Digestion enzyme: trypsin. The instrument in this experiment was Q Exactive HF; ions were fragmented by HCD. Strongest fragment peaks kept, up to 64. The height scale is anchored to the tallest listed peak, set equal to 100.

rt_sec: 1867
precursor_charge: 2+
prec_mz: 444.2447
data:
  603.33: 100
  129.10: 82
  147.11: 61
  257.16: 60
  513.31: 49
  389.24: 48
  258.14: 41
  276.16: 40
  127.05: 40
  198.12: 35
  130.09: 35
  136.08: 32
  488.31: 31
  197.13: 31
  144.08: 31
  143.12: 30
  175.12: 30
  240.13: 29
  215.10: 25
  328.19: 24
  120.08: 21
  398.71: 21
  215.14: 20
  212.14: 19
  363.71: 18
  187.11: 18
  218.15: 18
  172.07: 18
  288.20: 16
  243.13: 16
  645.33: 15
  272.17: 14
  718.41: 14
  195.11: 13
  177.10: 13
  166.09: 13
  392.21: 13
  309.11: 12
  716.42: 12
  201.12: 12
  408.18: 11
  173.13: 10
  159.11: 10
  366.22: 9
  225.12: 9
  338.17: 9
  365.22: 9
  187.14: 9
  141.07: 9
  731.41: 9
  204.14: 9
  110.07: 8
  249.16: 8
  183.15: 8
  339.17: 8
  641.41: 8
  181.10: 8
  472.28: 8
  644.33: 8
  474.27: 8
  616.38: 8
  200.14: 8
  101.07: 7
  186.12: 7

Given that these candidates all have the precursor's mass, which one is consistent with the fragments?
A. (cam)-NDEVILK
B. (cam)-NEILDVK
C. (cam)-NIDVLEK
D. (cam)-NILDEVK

C; (cam)-NIDVLEK. Matched b and y ion counts: 3 for A, 3 for B, 7 for C and 4 for D.

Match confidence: 90%
Peak labels: [(147.11, "y1"), (276.16, "y2"), (389.24, "y3"), (488.31, "y4"), (603.33, "y5"), (716.42, "y6"), (172.07, "b1"), (129.10, "y1-H2O"), (130.09, "y1-NH3"), (258.14, "y2-H2O"), (144.08, "a1"), (257.16, "a2"), (328.19, "IDV internal")]